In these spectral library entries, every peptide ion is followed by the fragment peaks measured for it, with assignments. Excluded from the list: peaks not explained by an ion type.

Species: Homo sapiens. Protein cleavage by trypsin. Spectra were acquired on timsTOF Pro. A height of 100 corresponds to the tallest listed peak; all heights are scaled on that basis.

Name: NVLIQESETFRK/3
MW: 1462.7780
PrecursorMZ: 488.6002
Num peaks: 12
327.2081 11 b3
450.2870 11 y3
512.7584 23 y8 2+
513.2624 26 y8 2+ isotope
551.3304 43 y4
625.8422 12 y10 2+
680.3746 49 y5
879.4297 11 y7-NH3
896.4424 53 y7
1006.4960 100 y8-H2O
1007.4747 27 y8-NH3
1024.5062 39 y8
Estimated confidence: 99%